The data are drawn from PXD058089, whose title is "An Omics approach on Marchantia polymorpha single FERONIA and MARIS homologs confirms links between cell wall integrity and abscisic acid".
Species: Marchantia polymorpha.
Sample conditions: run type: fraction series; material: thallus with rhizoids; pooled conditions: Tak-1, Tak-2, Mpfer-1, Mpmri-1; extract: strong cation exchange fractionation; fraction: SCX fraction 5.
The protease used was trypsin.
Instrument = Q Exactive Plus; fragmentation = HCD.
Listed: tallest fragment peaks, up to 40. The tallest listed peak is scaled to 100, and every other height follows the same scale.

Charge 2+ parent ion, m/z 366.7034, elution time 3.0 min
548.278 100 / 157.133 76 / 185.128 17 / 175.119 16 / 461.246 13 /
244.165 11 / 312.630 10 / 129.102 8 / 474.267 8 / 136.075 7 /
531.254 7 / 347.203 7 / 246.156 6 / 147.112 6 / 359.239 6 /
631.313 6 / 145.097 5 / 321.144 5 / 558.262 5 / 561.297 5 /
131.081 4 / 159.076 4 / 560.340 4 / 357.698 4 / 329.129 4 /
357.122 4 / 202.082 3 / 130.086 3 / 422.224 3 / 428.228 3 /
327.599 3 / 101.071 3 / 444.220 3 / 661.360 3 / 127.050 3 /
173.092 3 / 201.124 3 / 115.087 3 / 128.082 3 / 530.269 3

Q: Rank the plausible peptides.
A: ALSNTAR
ID confidence: secure, 99%

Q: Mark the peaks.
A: [(175.119, "y1"), (246.156, "y2"), (347.203, "y3"), (461.246, "y4"), (548.278, "y5"), (661.360, "y6"), (185.128, "b2"), (444.220, "y4-17"), (530.269, "y5-18"), (531.254, "y5-17"), (157.133, "a2"), (244.165, "a3"), (357.698, "precursor-18^2"), (145.097, "internal-TA-28"), (173.092, "internal-TA"), (201.124, "internal-LS"), (202.082, "internal-SN")]

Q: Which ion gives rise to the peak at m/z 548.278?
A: m/z 548.278 is labelled y5, which refers to the last 5 residues (SNTAR), charge 1+.

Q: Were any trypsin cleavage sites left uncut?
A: There are none.